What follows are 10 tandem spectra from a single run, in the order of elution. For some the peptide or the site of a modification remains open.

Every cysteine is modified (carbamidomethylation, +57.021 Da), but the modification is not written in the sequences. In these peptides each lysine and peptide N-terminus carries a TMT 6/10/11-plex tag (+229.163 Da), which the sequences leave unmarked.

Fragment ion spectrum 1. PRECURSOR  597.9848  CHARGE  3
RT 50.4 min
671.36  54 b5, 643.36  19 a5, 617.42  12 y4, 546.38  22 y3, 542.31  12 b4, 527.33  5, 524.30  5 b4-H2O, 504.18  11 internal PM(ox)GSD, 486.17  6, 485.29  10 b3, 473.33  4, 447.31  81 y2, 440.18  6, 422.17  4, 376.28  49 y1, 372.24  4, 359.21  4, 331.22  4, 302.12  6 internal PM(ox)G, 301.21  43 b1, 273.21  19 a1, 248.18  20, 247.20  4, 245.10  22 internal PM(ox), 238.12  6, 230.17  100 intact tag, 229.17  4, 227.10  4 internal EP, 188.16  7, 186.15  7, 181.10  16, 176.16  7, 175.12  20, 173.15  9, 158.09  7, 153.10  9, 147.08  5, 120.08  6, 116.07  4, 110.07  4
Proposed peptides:
1) APSGEPM(ox)GSDAVAK selected as M+1 (98%)
Mods: oxidation on M7
Calculated mass: 1789.9286 Da
Intensity explained: 73%
Cleavages seen: 8 of 13
Order taken from the database: P2-S3, P6-D10

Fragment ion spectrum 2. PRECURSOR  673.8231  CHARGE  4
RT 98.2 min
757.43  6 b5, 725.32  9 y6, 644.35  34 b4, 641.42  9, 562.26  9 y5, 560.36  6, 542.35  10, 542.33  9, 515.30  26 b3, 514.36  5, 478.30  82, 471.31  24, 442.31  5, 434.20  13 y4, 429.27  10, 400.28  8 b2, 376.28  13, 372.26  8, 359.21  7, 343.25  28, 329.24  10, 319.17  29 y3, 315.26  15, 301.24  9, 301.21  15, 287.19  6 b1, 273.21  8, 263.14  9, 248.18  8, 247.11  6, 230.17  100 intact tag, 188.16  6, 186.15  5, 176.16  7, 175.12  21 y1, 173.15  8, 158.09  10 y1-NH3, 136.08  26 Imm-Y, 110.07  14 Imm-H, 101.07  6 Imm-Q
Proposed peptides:
1) GIDEIAGTCAAHGEAGVQYQDSGR selected as M+1 (90%)
Mods: only the fixed ones
Calculated mass: 2690.2557 Da
Intensity explained: 49%
Cleavages seen: 10 of 23
From protein: Transketolase (EMIHUDRAFT_437959, R1DMT8)
Order taken from the database: A6-Q18, S22-G23

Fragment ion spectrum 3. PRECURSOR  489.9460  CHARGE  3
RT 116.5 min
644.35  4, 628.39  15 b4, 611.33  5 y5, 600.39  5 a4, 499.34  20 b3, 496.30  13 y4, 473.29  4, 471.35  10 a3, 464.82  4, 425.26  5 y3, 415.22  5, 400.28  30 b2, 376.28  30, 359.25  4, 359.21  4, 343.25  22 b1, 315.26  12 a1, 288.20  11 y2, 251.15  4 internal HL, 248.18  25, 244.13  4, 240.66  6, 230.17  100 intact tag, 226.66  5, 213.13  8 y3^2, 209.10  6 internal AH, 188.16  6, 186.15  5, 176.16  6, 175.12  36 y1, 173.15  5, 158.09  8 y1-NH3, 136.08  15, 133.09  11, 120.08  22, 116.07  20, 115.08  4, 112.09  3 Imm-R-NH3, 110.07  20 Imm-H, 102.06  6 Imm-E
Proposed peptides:
1) IGVELDDAHLR selected as M+1 (99%)
Mods: only the fixed ones
Calculated mass: 1465.8092 Da
Intensity explained: 64%
Cleavages seen: 9 of 10
From protein: Endoplasmic reticulum-Golgi intermediate compartment protein 3 (EMIHUDRAFT_418794, R1EXL7)
Order taken from the database: L5-D6

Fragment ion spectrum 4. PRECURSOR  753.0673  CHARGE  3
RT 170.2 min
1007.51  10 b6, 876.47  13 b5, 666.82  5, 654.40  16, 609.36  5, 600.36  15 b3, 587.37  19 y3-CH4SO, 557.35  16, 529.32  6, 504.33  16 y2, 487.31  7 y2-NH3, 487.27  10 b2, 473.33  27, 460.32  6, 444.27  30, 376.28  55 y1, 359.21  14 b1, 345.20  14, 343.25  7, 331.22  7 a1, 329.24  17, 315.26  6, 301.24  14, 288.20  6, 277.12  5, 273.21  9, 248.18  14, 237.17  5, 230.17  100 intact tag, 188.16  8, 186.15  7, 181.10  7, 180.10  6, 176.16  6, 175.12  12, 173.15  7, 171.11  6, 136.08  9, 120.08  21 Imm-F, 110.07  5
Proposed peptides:
1) EQIFEMPTSGAAIM(ox)QK selected as M+2 (75%)

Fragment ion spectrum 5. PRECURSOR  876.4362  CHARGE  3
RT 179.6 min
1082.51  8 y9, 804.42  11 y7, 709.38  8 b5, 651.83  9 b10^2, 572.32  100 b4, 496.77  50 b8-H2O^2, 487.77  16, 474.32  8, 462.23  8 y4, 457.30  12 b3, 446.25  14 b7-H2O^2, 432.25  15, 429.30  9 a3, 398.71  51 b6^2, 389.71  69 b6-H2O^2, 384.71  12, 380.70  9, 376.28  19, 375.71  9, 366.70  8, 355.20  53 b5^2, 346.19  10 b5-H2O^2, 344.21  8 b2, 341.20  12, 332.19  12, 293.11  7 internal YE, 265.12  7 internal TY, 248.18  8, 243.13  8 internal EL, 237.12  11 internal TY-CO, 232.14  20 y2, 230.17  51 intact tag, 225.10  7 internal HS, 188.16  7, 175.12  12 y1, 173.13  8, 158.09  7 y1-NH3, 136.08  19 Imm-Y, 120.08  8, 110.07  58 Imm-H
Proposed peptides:
1) GGLDHSLTYELEYDTQLTEGR selected as M+1 (99%)
Mods: only the fixed ones
Calculated mass: 2625.2761 Da
Intensity explained: 81%
Cleavages seen: 11 of 20
From protein: Pseudouridine synthase RsuA/RluA-like domain-containing protein (EMIHUDRAFT_454260, R1DY36)
Order taken from the database: G1-G2, L7-E10, L11-E12, Y13-D14, T15-L17, T18-E19

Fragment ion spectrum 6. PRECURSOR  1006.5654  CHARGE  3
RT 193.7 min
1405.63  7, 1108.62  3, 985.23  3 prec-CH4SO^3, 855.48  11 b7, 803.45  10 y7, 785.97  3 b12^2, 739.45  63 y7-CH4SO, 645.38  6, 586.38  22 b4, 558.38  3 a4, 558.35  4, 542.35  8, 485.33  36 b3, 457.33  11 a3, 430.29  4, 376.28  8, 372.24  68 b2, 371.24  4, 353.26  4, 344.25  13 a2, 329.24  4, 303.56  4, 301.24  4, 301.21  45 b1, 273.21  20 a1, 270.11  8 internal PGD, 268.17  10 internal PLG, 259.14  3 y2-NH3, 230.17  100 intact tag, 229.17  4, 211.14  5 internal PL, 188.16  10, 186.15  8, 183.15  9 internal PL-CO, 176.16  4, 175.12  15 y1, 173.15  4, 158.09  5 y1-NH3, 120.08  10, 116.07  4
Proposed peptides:
1) AAITPGDVGTTKPLGVYDPLGLM(ox)TR (85%)
2) AAITPGDVGTTKPLGVYDP(ox)LGLMTR (5%)
Mods: oxidation on M23
Calculated mass: 3016.6673 Da
Mass error: +2.3 ppm
Intensity explained: 82%
Cleavages seen: 8 of 24
Peptide ends: one end was not made by the enzyme
Order taken from the database: P5-D7, V8-K12, P13-D18, P19-T24

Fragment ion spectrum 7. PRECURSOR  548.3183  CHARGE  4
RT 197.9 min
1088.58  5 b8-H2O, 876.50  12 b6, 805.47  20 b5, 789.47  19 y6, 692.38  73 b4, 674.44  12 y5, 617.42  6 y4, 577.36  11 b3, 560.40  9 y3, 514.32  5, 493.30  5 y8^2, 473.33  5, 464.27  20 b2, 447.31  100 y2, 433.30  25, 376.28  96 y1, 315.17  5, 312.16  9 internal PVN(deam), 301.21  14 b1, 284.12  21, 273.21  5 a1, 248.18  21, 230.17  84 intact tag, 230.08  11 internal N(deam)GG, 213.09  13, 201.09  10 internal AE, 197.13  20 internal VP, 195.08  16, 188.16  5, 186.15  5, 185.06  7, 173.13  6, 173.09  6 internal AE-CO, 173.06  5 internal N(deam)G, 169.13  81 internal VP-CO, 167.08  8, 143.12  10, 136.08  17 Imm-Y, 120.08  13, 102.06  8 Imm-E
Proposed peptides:
1) AYIDIAETVPVN(deam)GGLAK (99%)
Mods: deamidation on N12
Calculated mass: 2189.2349 Da
Mass error: +4.2 ppm
Intensity explained: 80%
Cleavages seen: 13 of 16
Order taken from the database: E7-V9, P10-V11

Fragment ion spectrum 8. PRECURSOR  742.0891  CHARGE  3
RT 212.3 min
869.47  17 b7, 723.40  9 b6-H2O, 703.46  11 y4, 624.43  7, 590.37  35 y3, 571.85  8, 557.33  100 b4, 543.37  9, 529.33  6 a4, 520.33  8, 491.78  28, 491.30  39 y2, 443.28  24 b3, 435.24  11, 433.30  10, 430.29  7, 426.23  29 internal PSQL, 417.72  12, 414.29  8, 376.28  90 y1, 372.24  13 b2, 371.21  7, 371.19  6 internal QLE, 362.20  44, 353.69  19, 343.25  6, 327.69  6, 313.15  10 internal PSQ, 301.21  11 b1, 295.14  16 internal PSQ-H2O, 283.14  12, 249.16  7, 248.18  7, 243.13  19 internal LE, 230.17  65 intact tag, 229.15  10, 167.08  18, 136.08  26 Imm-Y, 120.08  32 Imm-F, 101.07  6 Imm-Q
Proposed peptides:
1) AAANPSQLEVFYLVDK selected as M+1 (99%)
Mods: only the fixed ones
Calculated mass: 2222.2353 Da
Intensity explained: 70%
Cleavages seen: 9 of 15
Order taken from the database: P5-Q7, L8-Y12

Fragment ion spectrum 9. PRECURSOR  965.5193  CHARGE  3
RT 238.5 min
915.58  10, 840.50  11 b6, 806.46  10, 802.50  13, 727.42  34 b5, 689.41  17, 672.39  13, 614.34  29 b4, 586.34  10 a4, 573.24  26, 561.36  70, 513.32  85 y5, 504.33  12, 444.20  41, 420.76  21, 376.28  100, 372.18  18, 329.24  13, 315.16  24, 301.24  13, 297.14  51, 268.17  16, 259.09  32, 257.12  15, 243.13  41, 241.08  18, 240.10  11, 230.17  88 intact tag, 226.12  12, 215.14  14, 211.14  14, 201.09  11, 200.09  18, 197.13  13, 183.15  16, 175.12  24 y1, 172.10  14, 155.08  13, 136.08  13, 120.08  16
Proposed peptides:
1) DTPAILATLDAEQGVLAEVEDPGAIR selected as M+1 (60%)

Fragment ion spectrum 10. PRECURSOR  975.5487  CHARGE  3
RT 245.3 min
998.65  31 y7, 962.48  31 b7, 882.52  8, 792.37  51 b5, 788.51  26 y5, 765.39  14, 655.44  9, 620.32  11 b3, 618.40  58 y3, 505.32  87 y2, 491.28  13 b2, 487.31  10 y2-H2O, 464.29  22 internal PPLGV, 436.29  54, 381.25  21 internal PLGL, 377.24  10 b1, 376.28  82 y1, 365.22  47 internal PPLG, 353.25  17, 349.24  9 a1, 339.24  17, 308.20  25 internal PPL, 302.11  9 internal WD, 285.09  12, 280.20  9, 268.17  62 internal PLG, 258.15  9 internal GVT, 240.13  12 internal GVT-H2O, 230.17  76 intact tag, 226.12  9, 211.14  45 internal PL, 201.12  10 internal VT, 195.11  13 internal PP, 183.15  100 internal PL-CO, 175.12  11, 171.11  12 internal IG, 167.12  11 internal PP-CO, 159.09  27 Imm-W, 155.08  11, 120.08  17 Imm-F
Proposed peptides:
1) FNEGDIGVTPPLGVWDPLGLIEK (90%)
Mods: only the fixed ones
Calculated mass: 2923.6101 Da
Mass error: +4.8 ppm
Intensity explained: 85%
Cleavages seen: 10 of 22
From protein: Light harvesting protein (EMIHUDRAFT_420185, R1D627)
Peptide ends: one end was not made by the enzyme
Order taken from the database: G4-D5, I6-G7, V8-D16, P17-L18, G19-L20

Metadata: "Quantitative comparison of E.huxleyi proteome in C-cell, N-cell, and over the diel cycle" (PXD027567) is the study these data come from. The biological source of the sample is Emiliania huxleyi. Cells sonicated in SDS buffer, FASP/on-filter tryptic digest, TMT labelling, C18 desalting; nanoLC (EASY-nLC 1000, C18, 4 h gradient) on Q Exactive HF. Protein digestion was performed with trypsin. Acquired on Q Exactive HF with HCD.